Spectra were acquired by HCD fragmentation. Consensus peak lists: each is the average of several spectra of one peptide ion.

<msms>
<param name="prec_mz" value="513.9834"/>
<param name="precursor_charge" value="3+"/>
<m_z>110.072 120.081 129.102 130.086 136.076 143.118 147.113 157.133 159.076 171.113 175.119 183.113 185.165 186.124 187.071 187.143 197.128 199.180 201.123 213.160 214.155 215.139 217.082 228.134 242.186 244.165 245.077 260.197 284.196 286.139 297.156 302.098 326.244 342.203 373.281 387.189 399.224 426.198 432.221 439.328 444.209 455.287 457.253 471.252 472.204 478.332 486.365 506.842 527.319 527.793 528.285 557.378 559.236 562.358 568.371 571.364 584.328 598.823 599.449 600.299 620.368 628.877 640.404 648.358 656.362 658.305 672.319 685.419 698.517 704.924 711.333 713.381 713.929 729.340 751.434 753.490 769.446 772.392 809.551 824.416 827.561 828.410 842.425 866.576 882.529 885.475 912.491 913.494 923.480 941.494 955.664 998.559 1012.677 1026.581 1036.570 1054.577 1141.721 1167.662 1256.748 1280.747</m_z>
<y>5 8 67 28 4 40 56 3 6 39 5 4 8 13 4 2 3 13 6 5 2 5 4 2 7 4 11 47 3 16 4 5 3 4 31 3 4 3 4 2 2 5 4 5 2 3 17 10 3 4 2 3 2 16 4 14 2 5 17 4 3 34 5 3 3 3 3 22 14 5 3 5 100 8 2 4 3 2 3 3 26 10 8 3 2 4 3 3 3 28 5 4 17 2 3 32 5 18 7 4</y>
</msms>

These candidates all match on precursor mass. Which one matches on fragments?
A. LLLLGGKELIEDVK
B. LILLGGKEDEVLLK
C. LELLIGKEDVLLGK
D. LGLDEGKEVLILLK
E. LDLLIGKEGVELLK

D
Per candidate, the matched b and y ions number 2 for A, 8 for B, 2 for C, 30 for D and 13 for E.

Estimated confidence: 0.99
Fragment ions: y1 at 147.113 | y2 at 260.197 | y3 at 373.281 | y3^2 at 187.143 | y4 at 486.365 | y5 at 599.449 | y6 at 698.517 | y7 at 827.561 | y8 at 955.664 | y8^2 at 478.332 | y9 at 1012.677 | y9^2 at 506.842 | y10 at 1141.721 | y10^2 at 571.364 | y11 at 1256.748 | y11^2 at 628.877 | y12^2 at 685.419 | y13^2 at 713.929 | b2 at 171.113 | b3 at 284.196 | b4 at 399.224 | b7 at 713.381 | b8 at 842.425 | b9 at 941.494 | b9^2 at 471.252 | b10 at 1054.577 | b10^2 at 527.793 | b11 at 1167.662 | b11^2 at 584.328 | b12 at 1280.747 | y1-H2O at 129.102 | y1-NH3 at 130.086 | y2-H2O at 242.186 | y7-H2O at 809.551 | y10-H2O^2 at 562.358 | y11-NH3^2 at 620.368 | y13-H2O^2 at 704.924 | b8-H2O at 824.416 | b9-H2O at 923.480 | b10-H2O at 1036.570 | a2 at 143.118 | a9 at 913.494 | a10 at 1026.581 | int(EG-CO) at 159.076 | int(VL-CO) at 185.165 | int(GK) at 186.124 | int(EG) at 187.071 | int(VL) at 213.160 | int(DE-CO) at 217.082 | int(DE) at 245.077 | int(GLD) at 286.139 | int(DEG) at 302.098 | int(VLI) at 326.244 | int(EVL) at 342.203 | int(VLIL) at 439.328 | int(EGKE) at 444.209 | int(EVLI) at 455.287